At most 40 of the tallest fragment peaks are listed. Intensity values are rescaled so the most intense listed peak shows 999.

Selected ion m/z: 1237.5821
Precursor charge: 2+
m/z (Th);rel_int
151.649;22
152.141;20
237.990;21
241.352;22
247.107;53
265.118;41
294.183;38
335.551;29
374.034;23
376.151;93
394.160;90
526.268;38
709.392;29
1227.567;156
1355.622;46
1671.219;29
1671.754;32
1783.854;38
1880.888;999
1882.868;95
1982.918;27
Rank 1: YTEVTPPTMVQTQC[+57.0215]EGGSTLFK
Estimated probability: 90%
Elemental formula: C107H168N26O37S2
Calculated monoisotopic mass: 2473.1505 Da
Precursor mass error: -0.3 ppm
Intensity explained: 83%
Backbone bonds with an ion: 8 of 21
Taxon: Trichoplusia ni
Neutral mass: 2473.150 Da
Interpreted peaks:
y2	294.183
y7	709.392
y11	1227.567
y12	1355.622
y16	1783.854
y17	1880.888
b2	265.118
b3	394.160
b2-H2O	247.107
b3-H2O	376.151
internal-PPTMV	526.268

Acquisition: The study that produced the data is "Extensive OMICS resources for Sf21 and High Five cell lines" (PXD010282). The study covers Spodoptera frugiperda and Trichoplusia ni. Sample details: strain: High Five; material: cells; extract: tryptic peptides, high pH reversed-phase prefractionated; method: MaxQuant Andromeda peak list, HCD FTMS. The enzyme used for digestion was trypsin. Fragment peaks have been charge-reduced to 1+ wherever their charge could be determined.